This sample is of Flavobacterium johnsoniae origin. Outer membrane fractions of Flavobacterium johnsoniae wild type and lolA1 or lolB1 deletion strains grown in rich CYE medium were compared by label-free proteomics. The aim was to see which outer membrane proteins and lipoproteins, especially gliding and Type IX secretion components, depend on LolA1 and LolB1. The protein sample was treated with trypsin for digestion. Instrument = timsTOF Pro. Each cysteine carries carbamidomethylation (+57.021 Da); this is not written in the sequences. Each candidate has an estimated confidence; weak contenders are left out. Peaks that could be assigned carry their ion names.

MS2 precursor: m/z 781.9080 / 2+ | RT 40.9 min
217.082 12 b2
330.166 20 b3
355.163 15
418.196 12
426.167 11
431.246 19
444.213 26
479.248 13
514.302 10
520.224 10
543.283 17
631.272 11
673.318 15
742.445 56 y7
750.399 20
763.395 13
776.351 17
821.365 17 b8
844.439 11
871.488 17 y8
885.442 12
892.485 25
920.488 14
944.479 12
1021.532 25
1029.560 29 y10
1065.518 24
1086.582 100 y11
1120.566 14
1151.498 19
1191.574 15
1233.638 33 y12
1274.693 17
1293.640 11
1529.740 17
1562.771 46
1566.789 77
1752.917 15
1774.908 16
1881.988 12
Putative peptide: SELFGGTEPTINLGK
ID confidence: good, 90%
PTMs: none
Molecular formula: C69H111N17O24
Monoisotopic mass: 1561.7988 Da
Precursor mass error: +1.7 ppm
Explained intensity: 32%
Bond coverage: 6 of 14
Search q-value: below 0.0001
Species: Flavobacterium johnsoniae
Residues the ladder does not order: S1-E2, G6-T7, P9-K15